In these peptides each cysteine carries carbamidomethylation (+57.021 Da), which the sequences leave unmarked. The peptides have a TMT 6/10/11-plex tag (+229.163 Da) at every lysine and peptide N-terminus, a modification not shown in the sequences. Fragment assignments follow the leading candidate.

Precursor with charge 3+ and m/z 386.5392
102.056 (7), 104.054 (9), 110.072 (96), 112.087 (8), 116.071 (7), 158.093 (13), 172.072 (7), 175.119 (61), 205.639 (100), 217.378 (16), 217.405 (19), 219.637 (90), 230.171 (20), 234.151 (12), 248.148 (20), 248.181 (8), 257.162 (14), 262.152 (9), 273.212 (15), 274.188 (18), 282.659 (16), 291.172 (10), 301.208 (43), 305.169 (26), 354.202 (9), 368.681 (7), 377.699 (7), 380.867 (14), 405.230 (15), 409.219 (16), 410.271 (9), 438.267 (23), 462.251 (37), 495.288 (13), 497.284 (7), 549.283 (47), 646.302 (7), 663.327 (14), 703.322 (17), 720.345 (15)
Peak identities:
175.119: y1+
274.188: y2+
405.230: y3+
462.251: y4+
549.283: y5+
663.327: y6+
720.345: y7+
301.208: b1+
438.267: b2+
219.637: b2++
495.288: b3+
248.148: b3++
305.169: b4++
158.093: y1-NH3+
257.162: y2-NH3+
646.302: y6-NH3+
703.322: y7-NH3+
368.681: b6-NH3++
273.212: a1+
410.271: a2+
380.867: precursor-NH3+++
172.072: internal-GN
104.054: M immonium
110.072: H immonium
112.087: R-NH3 immonium
230.171: cleaved tag
Putative peptide: AHGNSGMVR
Reliability: confident, 99%
Modified residues: only the fixed ones
Elemental formula: C44[13C]4H81N16[15N]O14S
Calculated monoisotopic mass: 1156.5974 Da
Explained intensity: 73%
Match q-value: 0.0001
Stretches of unproven order: none

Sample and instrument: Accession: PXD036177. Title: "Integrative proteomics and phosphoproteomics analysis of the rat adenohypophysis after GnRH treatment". Taxonomy: Rattus norvegicus. Experimental condition: material: adenohypophysis; multiplexed conditions: negative control and GnRH (gonadorelin) treated. Digest: trypsin. Instrument used: Q Exactive HF. Fragmentation used: HCD.